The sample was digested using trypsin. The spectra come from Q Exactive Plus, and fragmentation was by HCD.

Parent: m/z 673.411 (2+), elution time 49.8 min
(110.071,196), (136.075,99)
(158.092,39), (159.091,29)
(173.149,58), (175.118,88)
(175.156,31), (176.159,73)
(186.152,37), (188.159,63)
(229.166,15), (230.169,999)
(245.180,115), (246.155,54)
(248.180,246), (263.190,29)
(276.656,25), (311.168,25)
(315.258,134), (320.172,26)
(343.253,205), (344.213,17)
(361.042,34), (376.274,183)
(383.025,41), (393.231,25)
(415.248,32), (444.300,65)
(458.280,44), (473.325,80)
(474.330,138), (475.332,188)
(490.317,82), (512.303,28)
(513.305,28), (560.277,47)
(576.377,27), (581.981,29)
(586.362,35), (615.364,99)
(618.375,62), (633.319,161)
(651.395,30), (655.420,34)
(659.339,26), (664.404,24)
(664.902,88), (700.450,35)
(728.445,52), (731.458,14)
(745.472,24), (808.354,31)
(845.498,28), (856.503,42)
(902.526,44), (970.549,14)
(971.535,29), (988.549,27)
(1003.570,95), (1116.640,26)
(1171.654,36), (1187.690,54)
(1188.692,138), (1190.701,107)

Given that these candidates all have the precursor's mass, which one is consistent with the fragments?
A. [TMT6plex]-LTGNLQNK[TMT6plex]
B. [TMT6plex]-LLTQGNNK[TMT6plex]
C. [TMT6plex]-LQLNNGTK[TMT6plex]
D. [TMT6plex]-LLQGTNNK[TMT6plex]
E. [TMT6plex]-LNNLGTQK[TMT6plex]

Result: A, [TMT6plex]-LTGNLQNK[TMT6plex]. Looking at matched b and y ions, we get 13 for A, 6 for B, 4 for C, 6 for D and 4 for E.

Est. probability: 99%
Peak identities:
230.169 tag ion
315.258 a1
343.253 b1
376.274 y1
444.300 b2
473.325 a3
490.317 y2
615.364 b4
618.375 y3
664.404 precursor-H2O^2
664.902 precursor-NH3^2
700.450 a5
728.445 b5
731.458 y4
845.498 y5
856.503 b6
902.526 y6
970.549 b7
1003.570 y7